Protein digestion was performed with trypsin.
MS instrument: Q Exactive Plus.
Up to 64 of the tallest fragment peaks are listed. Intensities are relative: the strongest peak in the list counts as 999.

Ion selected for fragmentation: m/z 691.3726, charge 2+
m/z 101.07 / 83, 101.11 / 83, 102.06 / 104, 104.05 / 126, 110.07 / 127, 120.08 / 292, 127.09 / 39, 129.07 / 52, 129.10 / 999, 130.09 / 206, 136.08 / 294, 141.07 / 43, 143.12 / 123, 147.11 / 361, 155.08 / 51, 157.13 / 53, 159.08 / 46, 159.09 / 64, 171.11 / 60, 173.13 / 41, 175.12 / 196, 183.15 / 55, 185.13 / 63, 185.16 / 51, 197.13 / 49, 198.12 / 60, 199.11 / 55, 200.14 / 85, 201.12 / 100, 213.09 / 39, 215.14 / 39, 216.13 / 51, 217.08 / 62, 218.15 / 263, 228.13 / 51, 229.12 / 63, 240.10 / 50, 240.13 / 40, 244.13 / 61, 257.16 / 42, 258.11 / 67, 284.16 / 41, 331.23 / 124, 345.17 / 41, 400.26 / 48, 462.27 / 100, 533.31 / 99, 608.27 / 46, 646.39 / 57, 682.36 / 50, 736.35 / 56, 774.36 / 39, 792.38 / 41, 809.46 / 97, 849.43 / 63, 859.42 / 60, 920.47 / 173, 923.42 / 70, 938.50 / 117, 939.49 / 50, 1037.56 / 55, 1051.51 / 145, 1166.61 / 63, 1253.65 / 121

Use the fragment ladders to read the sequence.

The 2+ precursor ion, m/z 691.3726, has neutral mass 1380.731 Da.

y series, read from the C-terminus, beginning at water plus a proton (19.018):
y1 147.11: +128.09 = K
y2 218.15: +71.04 = A
y3 331.23: +113.08 = L/I
y4 462.27: +131.04 = M
y5 533.31: +71.04 = A
y6 646.39: +113.08 = L/I
y7 809.46: +163.07 = Y
y8 938.50: +129.04 = E
y9 1037.56: +99.06 = V
y10 1166.61: +129.05 = E
y11 1253.65: +87.04 = S
Last y ion to whole peptide (MH+): 128.09 = K

With a proton (1.007) as the starting point, the b ladder from the N-terminus reads:
b2 216.13: +215.12 = a gap consistent with K + S
b3 345.17: +129.04 = E
b(n) 736.35: +391.18 = residues not identified by this step
b(n) 849.43: +113.08 = L/I
b(n) 920.47: +71.04 = A
b(n) 1051.51: +131.04 = M
Delta mass, final b ion to full peptide (MH+ minus water): 312.22 = tentatively R + R

The matched peptide reads KSEVEYLAMLAK and has a calculated mass of 1380.732 Da. Telling L from I takes more than these masses.

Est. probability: 0.99
Assigned peaks: y1-H2O 129.10; y1 147.11; Imm-Y 136.08; y2 218.15; y1-NH3 130.09; b8 920.47; b9 1051.51; Imm-M 104.05; y3 331.23; y11 1253.65; y8 938.50; Imm-E 102.06; y4 462.27; y2-NH3 201.12; y5 533.31; y7 809.46; y2-H2O 200.14; a1 101.11; y10 1166.61; b7 849.43; internal LA 185.13; internal EV 229.12; internal SE 217.08; b2-H2O 198.12; y6 646.39; b6 736.35; b2-NH3 199.11; y9 1037.56; internal LA-CO 157.13; b2 216.13; p-H2O^2 682.36; b3 345.17